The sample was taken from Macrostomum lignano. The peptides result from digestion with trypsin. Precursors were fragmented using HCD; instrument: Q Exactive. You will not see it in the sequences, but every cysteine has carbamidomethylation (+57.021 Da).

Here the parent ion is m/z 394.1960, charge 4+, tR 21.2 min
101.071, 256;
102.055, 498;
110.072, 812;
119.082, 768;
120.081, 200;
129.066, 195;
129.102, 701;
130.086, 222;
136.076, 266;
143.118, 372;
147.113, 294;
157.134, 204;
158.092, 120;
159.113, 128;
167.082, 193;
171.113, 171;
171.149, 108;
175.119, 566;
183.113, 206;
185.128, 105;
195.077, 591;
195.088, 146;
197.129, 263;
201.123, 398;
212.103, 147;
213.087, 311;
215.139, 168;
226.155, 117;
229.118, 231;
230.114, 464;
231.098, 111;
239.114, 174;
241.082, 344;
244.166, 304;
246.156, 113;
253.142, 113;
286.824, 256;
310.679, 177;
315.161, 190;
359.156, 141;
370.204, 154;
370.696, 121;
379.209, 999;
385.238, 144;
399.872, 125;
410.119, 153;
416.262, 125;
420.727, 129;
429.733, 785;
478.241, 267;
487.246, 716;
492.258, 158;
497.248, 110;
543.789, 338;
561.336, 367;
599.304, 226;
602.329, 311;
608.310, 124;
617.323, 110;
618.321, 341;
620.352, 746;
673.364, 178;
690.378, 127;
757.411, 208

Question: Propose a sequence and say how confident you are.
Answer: TQEELDTHGRYPK
ID confidence: 99%

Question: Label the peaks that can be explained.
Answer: 101.071 [imm. Q], 102.055 [imm. E], 110.072 [imm. H], 129.102 [y1-H2O], 130.086 [y1-NH3], 136.076 [imm. Y], 147.113 [y1], 195.088 [internal-HG], 201.123 [internal-LD-CO], 212.103 [b2-H2O], 213.087 [b2-NH3], 226.155 [y2-H2O], 229.118 [internal-LD], 230.114 [b2], 239.114 [internal-TH], 244.166 [y2], 253.142 [y6^3], 286.824 [y7^3], 310.679 [y5^2], 359.156 [b3], 370.696 [y6-NH3^2], 379.209 [y6^2], 420.727 [y7-H2O^2], 429.733 [y7^2], 478.241 [y8-H2O^2], 487.246 [y8^2], 543.789 [y9^2], 599.304 [y10-H2O^2], 608.310 [y10^2], 620.352 [y5], 757.411 [y6]